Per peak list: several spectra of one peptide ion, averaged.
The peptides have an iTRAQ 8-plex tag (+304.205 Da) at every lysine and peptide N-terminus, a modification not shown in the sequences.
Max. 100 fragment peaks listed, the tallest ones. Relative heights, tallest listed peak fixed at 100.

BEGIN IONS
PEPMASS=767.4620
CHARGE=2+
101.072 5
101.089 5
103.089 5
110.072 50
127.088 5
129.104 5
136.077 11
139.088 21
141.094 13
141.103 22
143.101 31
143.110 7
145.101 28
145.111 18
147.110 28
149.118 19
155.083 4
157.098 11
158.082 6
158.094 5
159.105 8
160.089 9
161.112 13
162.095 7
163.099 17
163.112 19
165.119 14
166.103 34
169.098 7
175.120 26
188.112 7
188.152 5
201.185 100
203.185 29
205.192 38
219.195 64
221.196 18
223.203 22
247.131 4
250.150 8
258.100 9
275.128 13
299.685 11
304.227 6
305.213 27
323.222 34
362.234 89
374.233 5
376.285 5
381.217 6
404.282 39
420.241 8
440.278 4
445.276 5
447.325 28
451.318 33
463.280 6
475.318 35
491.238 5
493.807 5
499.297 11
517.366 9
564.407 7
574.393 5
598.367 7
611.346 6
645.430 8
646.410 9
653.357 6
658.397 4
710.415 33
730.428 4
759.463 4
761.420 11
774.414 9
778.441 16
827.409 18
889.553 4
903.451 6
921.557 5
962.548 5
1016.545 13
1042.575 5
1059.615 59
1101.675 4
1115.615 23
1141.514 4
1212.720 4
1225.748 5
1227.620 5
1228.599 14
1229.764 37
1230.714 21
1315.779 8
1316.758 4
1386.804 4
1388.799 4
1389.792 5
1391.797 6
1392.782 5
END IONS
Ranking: {"GIPALPAGGAHIR": "probable, 90%"}
PTMs: only the fixed ones
Protein match: Chaperone protein HscA (hscA, P0A6Z1)
Residues: 458-470
Taxon: Escherichia coli
Residues whose order the peaks leave open: A4-L5, P6-I12
Peak annotations: 362.234 b1, 1059.615 y11, 110.072 immonium H, 475.318 b2, 447.325 a2, 305.213 cleaved tag, 175.120 y1, 778.441 y8, 761.420 y8-NH3, 381.217 y8-NH3^2, 491.238 internal PAGGAH, 962.548 y10, 158.094 y1-NH3, 1042.575 y11-NH3

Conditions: Sample species: Escherichia coli. Fragmented using HCD.